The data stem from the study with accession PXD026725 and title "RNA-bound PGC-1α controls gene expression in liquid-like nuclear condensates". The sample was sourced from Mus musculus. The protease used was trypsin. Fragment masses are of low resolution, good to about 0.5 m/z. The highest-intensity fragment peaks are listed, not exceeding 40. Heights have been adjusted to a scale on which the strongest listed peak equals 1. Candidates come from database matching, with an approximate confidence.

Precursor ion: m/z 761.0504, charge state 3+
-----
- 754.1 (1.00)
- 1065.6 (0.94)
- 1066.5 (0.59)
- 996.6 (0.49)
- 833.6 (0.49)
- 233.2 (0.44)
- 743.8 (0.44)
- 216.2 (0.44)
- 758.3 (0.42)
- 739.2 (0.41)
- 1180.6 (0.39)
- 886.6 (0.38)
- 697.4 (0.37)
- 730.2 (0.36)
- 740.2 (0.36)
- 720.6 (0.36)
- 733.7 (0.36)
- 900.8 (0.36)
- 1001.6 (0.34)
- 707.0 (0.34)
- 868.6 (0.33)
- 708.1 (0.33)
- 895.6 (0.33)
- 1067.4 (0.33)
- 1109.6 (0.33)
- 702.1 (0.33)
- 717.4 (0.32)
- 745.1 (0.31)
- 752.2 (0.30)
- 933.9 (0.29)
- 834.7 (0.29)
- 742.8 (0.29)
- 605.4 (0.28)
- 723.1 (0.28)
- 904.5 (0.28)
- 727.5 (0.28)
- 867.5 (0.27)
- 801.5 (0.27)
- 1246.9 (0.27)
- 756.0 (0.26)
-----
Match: SKAELSEEKVDPTSQNLFMK
Estimated confidence: 90%
Also possible: none
Mods: none
Elemental formula: C98H161N25O35S
Calculated mass: 2280.1308 Da
Intensity explained: 26%
Bond coverage: 6 of 19
Protein match: SH3 and PX domain-containing protein 2B (Sh3pxd2b, A2AAY5)
Protein's organism: Mus musculus
Observed mass: 2280.129 Da
Order not fixed by the main ion series: S1-K2, A3-E4, L5-S6, E7-V10, P12-T13, S14-K20
Fragment assignments:
867.5	y7
1065.6	y9
1180.6	y10
833.6	y14++
933.9	y16++
216.2	b2
727.5	b7-H2O
742.8	b14-H2O++ or b14-NH3++
1066.5	y9 isotope